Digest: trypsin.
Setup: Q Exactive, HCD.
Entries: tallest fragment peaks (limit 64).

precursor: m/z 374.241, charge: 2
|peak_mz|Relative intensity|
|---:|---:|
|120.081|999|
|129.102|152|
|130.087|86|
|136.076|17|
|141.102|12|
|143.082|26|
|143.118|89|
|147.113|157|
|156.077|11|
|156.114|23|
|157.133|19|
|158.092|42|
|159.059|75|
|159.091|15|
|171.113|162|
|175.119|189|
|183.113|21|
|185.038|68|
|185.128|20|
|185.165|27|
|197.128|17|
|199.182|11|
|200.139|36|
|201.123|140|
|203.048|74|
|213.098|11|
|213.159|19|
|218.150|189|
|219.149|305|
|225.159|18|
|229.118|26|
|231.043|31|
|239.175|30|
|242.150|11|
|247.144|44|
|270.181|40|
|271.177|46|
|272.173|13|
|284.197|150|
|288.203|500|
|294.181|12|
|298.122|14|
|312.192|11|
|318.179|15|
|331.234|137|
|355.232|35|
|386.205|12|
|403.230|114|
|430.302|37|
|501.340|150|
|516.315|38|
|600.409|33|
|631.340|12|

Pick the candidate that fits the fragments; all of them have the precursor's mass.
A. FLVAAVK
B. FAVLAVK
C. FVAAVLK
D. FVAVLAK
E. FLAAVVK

Choice D (FVAVLAK). Matched b and y ions: 2 for A, 4 for B, 6 for C, 8 for D and 3 for E.

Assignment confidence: secure
Interpreted peaks: F immonium (120.08), y1-H2O (129.10), y1-NH3 (130.09), int. VA-CO (143.12), y1 (147.11), int. LA-CO (157.13), int. VA (171.11), int. LA (185.13), int. VL-CO (185.17), y2-H2O (200.14), y2-NH3 (201.12), int. VL (213.16), y2 (218.15), a2 (219.15), b2 (247.14), int. VAV (270.18), int. AVL (284.20), b3 (318.18), y3 (331.23), int. AVLA (355.23), y4 (430.30), y5 (501.34), y6 (600.41)